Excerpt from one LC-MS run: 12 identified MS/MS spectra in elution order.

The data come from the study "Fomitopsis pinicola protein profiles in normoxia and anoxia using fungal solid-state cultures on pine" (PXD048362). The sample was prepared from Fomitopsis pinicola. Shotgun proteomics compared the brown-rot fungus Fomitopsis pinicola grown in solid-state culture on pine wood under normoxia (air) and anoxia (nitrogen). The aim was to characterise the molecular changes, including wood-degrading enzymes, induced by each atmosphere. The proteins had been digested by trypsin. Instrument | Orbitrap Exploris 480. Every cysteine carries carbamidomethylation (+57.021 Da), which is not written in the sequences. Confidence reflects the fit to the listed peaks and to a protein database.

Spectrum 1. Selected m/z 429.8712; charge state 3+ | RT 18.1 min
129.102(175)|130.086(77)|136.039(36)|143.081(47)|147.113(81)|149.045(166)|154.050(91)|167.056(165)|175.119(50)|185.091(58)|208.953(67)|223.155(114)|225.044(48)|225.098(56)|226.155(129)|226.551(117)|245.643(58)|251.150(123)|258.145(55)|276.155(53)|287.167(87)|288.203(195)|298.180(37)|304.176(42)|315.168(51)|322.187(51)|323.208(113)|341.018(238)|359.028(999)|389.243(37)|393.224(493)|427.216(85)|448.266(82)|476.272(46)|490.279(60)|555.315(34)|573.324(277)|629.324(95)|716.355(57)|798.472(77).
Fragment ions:
  175.12 y1 +R
  288.20 y2 +L
  629.32 y5 +PED
  315.17 y5++
  716.36 y6 +S
  427.22 y7++ +H
Peptide call: SM[+15.9949]ISHSPEDLR, probability 90%
Chemical formula: C52H86N16O20S
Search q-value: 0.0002
Source protein: NADP-dependent oxidoreductase domain-containing protein (FOMPIDRAFT_1124669, S8FCD8)
Order not fixed by the main ion series: S1-S4, P7-D9
Probably co-isolated: HLAAPPKPSIEK [z=3] - y1 147.11, b2 251.15, y2 276.16, b3 322.19, b4 393.22, y4 476.27, b5 490.28, y5 573.32, y7 798.47

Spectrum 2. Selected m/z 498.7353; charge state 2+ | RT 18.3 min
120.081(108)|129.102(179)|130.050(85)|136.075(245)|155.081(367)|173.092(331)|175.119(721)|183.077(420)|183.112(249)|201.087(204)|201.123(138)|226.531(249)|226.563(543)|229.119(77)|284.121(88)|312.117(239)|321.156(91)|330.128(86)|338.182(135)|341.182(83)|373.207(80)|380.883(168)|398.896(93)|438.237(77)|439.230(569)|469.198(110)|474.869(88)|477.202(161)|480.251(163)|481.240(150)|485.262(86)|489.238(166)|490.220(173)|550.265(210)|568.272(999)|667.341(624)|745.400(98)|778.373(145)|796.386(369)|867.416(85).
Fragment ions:
  175.12 y1 +R
  338.18 y2 +Y
  439.23 y3 +T
  568.27 y4 +E
  667.34 y5 +V
  796.39 y6 +E
  867.42 y7 +A
  201.09 b2 +EA
  330.13 b3 +E
  321.16 y2-NH3
  550.27 y4-H2O
  778.37 y6-H2O
  183.08 b2-H2O
  312.12 b3-H2O
  173.09 a2
  490.22 precursor-NH3++
  201.12 int. EV-CO
  229.12 int. EV
  136.08 immonium Y
Peptide call: EAEVETYR, probability 99%
Chemical formula: C42H65N11O17
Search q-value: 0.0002
Order not fixed by the main ion series: none

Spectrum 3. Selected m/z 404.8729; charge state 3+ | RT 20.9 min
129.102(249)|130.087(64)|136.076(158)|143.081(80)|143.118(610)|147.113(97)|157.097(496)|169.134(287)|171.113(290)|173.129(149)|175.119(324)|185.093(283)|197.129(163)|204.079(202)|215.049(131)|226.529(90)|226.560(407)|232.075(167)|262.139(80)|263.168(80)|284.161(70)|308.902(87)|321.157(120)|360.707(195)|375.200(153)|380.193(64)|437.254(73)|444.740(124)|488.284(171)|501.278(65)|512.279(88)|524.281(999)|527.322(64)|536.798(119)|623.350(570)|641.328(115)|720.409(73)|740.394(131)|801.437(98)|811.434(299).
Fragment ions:
  147.11 y1 +K
  262.14 y2 +D
  512.28 y4 +HL
  641.33 y5 +E
  740.39 y6 +V
  811.43 y7 +A
  232.08 b2 +AC
  129.10 y1-H2O
  130.09 y1-NH3
  204.08 a2
Peptide call: ACAVAVEHLDK, probability 99%
Chemical formula: C51H85N15O17S
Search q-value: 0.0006
Source protein: T-complex protein 1 subunit epsilon (FOMPIDRAFT_1120404, S8FIX6)
Order not fixed by the main ion series: A1-C2, A3-V4, H8-L9

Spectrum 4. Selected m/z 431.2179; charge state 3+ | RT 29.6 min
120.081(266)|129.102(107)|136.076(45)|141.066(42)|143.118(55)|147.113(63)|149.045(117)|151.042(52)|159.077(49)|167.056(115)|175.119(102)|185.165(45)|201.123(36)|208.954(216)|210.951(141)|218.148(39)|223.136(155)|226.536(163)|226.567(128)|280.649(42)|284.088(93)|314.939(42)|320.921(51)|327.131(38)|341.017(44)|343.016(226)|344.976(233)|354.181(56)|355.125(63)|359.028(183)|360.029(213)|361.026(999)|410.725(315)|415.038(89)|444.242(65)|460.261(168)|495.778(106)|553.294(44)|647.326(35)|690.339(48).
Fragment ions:
  175.12 y1 +R
  223.14 y3++ +NR
  280.65 y4++ +D
  354.18 y5++ +F
  410.73 y6++ +L
  460.26 y7++ +V
  495.78 y8++ +A
  553.29 y9++ +D
  690.34 y5-NH3
  284.09 b3-H2O
  355.13 b4-H2O
  159.08 a2
  120.08 immonium F
Peptide call: EGDAVLFDNRR, probability 99%
Chemical formula: C54H86N18O19
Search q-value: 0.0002
Source protein: Clavaminate synthase-like protein (FOMPIDRAFT_1023045, S8FL01)
Order not fixed by the main ion series: E1-G2, N9-R10

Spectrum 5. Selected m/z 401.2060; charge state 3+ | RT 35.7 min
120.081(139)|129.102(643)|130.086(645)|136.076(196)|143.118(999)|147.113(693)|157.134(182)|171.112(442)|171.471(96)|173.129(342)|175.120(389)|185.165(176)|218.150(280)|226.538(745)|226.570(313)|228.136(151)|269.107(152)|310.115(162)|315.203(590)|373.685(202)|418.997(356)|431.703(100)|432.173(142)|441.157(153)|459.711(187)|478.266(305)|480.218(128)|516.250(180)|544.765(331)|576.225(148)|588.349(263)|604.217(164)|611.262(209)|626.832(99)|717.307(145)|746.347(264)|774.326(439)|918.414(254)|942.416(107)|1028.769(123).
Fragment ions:
  147.11 y1 +K
  218.15 y2 +A
  315.20 y3 +P
  478.27 y4 +Y
  373.69 y6++ +HM
  918.41 y8 +GD
  459.71 y8++
  516.25 y9++ +L
  544.77 y10++ +G
  171.11 b2 +LG
  129.10 y1-H2O
  130.09 y1-NH3
  143.12 a2
  228.14 int. GLG
  269.11 int. HM
  310.12 int. GDH
  432.17 int. HMY
  441.16 int. GDHM
  136.08 immonium Y
Peptide call: LGLGDHMYPAK, probability 99%
Chemical formula: C54H84N14O15S
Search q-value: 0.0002
Order not fixed by the main ion series: G4-D5, H6-M7

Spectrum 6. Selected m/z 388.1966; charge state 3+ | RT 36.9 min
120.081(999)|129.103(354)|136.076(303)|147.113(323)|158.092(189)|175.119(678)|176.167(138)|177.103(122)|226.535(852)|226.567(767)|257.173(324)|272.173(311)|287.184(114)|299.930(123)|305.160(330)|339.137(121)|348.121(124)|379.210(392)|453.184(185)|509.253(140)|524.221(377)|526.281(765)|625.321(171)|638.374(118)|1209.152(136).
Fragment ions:
  175.12 y1 +R
  379.21 y3 +GF
  526.28 y4 +F
  339.14 b3 +NSH
  453.18 b4 +N
  524.22 b5 +A
  158.09 y1-NH3
  305.16 y2-NH3
  509.25 y4-NH3
  120.08 immonium F
Peptide call: NSHNAIFGFR, probability 99%
Chemical formula: C52H75N17O14
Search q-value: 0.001
Source protein: Actin-like ATPase domain-containing protein (FOMPIDRAFT_1168206, S8DXH0)
Order not fixed by the main ion series: N1-H3, G8-F9

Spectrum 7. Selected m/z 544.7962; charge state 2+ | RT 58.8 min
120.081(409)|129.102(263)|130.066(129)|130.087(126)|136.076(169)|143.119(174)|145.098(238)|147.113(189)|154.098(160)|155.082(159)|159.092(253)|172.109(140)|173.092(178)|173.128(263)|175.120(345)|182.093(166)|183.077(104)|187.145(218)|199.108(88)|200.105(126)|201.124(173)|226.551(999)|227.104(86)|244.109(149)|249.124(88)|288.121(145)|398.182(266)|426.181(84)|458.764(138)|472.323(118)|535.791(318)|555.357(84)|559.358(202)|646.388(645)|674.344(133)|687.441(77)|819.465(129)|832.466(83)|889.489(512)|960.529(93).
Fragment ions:
  175.12 y1 +R
  472.32 y4 +ILA
  559.36 y5 +S
  646.39 y6 +S
  832.47 y7 +W
  889.49 y8 +G
  960.53 y9 +A
  200.11 b2 +QA
  182.09 b2-H2O
  183.08 b2-NH3
  426.18 b4-NH3
  172.11 a2
  535.79 precursor-H2O++
  159.09 immonium W
Peptide call: QAGWSSILAR, probability 99%
Chemical formula: C48H77N15O14
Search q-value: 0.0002
Order not fixed by the main ion series: I7-A9

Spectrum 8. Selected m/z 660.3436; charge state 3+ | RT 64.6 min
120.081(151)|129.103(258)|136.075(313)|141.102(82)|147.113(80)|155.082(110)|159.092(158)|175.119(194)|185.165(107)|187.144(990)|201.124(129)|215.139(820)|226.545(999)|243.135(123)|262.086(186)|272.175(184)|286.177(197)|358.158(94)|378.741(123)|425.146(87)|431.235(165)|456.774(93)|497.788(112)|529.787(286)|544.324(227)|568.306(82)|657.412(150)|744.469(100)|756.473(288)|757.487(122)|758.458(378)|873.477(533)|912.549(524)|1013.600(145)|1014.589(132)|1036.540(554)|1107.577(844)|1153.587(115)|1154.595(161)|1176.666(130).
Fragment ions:
  147.11 y1 +K
  744.47 y7
  912.55 y9 +PA
  456.77 y9++
  1013.60 y10 +T
  1176.67 y11 +Y
  129.10 y1-H2O
  136.08 immonium Y
Peptide call: ADIELTCYTPAGIDAIKK, probability 90%
Chemical formula: C87H143N21O29S
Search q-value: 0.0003
Order not fixed by the main ion series: A1-C7, P10-A11, G12-K17

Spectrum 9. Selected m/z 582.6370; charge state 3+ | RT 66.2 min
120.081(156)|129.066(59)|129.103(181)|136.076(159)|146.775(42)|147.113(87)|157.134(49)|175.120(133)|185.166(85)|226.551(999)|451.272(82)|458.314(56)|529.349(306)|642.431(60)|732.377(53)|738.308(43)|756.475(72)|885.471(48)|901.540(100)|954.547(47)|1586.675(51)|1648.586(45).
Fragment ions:
  175.12 y1 +R
  458.31 y4 +GLI
  529.35 y5 +A
  642.43 y6 +I
  756.48 y7 +N
  954.55 y9-NH3
Peptide call: QCSSGLAATNNIAGLIR, probability 90%
Chemical formula: C71H124N24O25S
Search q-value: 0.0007
Source protein: Thiolase (FOMPIDRAFT_1029944, S8E9B6)
Order not fixed by the main ion series: Q1-N10, G14-I16

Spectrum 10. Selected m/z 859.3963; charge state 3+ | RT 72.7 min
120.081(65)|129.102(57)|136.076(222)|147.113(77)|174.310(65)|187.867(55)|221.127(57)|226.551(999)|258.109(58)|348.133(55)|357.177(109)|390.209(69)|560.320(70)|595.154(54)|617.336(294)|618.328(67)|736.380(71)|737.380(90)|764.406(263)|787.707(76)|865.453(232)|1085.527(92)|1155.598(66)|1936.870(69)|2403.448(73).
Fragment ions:
  390.21 y3 +QSR
  560.32 y5 +GI
  617.34 y6 +G
  764.41 y7 +F
  865.45 y8 +T
  1085.53 y10 +GY
  357.18 b3 +LNE
  258.11 int. AGE
  120.08 immonium F
  136.08 immonium Y
Peptide call: LNEIDFHYSDAGEGYTFGGIQSR, probability 90%
Chemical formula: C114H162N30O39
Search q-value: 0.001
Source protein: Peptidase A1 domain-containing protein (FOMPIDRAFT_1145956, S8E851)
Order not fixed by the main ion series: L1-E3, I4-E13, G14-Y15, G19-I20, Q21-R23

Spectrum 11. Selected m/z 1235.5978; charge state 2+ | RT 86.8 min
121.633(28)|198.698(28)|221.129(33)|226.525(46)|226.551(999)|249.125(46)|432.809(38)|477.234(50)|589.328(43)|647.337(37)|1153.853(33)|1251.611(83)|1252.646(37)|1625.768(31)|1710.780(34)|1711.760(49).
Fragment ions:
  589.33 y5
  1251.61 y11
  1710.78 y16
  249.13 b2 +TF
  477.23 b4 +VE
  647.34 b6 +LG
  221.13 a2
Peptide call: TFVELGLGGTDEPTTFTDEELAK, probability 90%
Chemical formula: C109H168N24O41
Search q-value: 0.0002
Source protein: NAD-binding protein (FOMPIDRAFT_78996, S8DTM9)
Order not fixed by the main ion series: T1-F2, V3-E4, L5-G6, G8-E12, P13-D18, E19-K23

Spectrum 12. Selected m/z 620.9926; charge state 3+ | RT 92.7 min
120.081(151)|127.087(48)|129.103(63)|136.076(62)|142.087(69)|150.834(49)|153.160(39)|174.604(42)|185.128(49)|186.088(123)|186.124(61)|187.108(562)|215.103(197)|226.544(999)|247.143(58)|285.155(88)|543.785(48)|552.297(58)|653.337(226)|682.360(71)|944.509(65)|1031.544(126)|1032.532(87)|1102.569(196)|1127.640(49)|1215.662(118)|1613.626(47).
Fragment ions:
  653.34 y5
  944.51 y7 +YK
  1031.54 y8 +S
  1102.57 y9 +A
  1215.66 y10 +L
  215.10 b2 +DV
  187.11 a2
  185.13 int. LA
  186.09 int. AN
  247.14 int. VF
  285.16 int. VAN
  120.08 immonium F
  136.08 immonium Y
Peptide call: DVANVFLASYKPFFSR, probability 90%
Chemical formula: C89H129N21O23
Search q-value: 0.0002
Source protein: NmrA-like domain-containing protein (FOMPIDRAFT_1025493, S8DYP4)
Order not fixed by the main ion series: D1-V2, A3-F6, Y10-K11, P12-R16